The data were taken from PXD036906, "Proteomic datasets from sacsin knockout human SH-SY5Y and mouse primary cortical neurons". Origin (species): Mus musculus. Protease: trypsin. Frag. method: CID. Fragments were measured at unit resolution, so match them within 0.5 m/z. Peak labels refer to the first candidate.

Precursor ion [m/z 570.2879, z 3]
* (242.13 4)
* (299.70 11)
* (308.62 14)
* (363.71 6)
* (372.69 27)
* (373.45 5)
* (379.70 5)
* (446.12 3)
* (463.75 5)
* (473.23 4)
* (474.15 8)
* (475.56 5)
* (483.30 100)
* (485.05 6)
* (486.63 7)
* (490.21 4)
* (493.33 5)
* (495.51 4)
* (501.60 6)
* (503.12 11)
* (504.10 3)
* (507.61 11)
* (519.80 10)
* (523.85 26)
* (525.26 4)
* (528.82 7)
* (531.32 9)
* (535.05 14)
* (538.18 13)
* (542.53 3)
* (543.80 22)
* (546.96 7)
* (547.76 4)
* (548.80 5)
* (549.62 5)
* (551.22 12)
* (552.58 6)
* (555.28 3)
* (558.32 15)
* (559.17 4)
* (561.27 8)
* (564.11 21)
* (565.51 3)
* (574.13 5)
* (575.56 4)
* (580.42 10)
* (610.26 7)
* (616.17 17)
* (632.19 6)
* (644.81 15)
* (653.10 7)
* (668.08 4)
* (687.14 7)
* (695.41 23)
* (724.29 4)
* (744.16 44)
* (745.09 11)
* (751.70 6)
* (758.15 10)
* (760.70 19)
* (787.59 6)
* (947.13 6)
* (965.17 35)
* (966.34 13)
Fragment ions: y3+ at 490.21, y4+ at 653.10, y5+ at 724.29, y8+ at 965.17, y8++ at 483.30, b3+ at 503.12, b4+ at 616.17, b4++ at 308.62, b5+ at 744.16, b5++ at 372.69, b10++ at 610.26, y8-H2O++ at 474.15, y9-H2O++ at 538.18, b3-H2O+ at 485.05, b9-H2O++ at 519.80, parent-H2O+++ at 564.11, b3+ isotope at 504.10, b5+ isotope at 745.09, y8+ isotope at 966.34
Putative peptide: (tmt)-DGTLQPGSAYWER - confident, 99%
Elemental formula: C73[13C]4H114N19[15N]O24; Precursor mass error: -0.0 ppm; Intensity explained: 50%; Protein match: Immunoglobulin superfamily member 3 (Igsf3, Q6ZQA6); Location: 466-478; Order not fixed by the main ion series: D1-T3, P6-S8, W11-R13